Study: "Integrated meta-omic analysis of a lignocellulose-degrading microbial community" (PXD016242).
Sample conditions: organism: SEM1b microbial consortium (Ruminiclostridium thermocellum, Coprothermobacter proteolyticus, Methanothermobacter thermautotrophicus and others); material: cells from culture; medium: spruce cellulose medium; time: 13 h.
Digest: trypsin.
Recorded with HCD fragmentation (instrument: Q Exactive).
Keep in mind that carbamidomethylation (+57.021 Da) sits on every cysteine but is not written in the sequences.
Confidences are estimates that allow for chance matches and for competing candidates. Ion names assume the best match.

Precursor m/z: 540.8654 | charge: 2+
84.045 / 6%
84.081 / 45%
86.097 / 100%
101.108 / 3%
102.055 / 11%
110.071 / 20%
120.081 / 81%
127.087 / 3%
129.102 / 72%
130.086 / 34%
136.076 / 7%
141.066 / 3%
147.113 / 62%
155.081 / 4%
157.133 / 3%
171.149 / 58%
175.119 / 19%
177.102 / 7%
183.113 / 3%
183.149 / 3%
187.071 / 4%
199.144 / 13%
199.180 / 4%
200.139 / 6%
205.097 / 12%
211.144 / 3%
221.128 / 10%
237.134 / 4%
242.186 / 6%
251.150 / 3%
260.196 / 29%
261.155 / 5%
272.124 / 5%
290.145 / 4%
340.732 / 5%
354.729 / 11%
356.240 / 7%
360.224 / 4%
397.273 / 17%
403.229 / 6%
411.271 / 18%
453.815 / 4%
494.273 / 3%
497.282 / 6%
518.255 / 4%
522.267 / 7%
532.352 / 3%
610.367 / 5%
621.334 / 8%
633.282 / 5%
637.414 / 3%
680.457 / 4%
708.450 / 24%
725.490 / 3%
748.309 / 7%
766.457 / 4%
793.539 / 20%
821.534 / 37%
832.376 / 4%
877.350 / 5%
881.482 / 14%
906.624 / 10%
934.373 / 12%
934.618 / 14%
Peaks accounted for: imm(L/I) at 86.097 | y_1-18 at 129.102 | y_1 at 147.113 | imm(K-17) at 84.081 | b_8 at 821.534 | y_1-17 at 130.086 | y_2 at 260.196 | b_7 at 708.450 | a_8 at 793.539 | b_8^2 at 411.271 | b_9 at 934.618 | b_7^2 at 354.729 | a_9 at 906.624 | b_3 at 356.240 | b_2 at 200.139 | y_2-18 at 242.186 | a_7 at 680.457 | y_7 at 725.490 | b_2-17 at 183.113 | p-17^2 at 532.352 | b_6 at 637.414 | imm(K) at 101.108
What it could be: {"AKRPIAAILK": 0.99}
Chemical formula: C50H93N15O11
Calculated mass: 1079.7179 Da
Mass error: -1.5 ppm
Explained intensity: 56%
Observed mass: 1079.716 Da
Likely co-fragmented peptide: VVDGVLHVNK (2+, m/z 540.31): b_2 at 199.144 | y_2 at 261.155 | y_3 at 360.224 | y_4 at 497.282 | y_5 at 610.367 | y_7 at 766.457 | y_8 at 881.482